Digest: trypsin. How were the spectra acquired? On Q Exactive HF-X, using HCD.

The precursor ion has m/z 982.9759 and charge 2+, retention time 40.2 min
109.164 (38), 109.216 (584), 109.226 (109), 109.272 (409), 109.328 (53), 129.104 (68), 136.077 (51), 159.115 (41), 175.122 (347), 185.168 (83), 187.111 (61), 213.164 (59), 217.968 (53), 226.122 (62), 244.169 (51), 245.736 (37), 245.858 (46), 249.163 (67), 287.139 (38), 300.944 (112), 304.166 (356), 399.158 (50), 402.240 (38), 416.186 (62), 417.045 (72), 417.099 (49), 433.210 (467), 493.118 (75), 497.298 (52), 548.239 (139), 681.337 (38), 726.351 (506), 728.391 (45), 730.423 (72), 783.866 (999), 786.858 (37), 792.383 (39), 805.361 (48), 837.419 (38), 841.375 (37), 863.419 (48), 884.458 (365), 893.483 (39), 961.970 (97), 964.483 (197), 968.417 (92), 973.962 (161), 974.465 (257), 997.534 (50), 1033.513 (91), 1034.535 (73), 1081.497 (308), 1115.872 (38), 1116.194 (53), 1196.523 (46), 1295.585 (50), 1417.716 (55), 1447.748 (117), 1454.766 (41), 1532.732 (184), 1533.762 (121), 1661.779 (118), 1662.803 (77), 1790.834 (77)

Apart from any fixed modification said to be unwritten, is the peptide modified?
No reportable modification.

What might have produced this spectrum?
LVADDRVDIYQEDEER - 0.99

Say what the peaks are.
| m/z | ion |
|---|---|
| 783.866 | y12²⁺ |
| 726.351 | y11²⁺ |
| 433.210 | y3 |
| 884.458 | b8 |
| 304.166 | y2 |
| 175.122 | y1 |
| 1081.497 | y8 |
| 974.465 | parent-NH3²⁺ |
| 1532.732 | b13 |
| 973.962 | parent-H2O²⁺ |
| 548.239 | y4 |
| 1661.779 | b14 |
| 968.417 | y7 |
| 185.168 | a2 |
| 1790.834 | b15 |
| 416.186 | y3-NH3 |
| 213.164 | b2 |
| 1417.716 | b12 |
| 136.077 | immonium Y |
| 1295.585 | y10 |
| 1196.523 | y9 |
| 287.139 | y2-NH3 |
| 841.375 | y13²⁺ |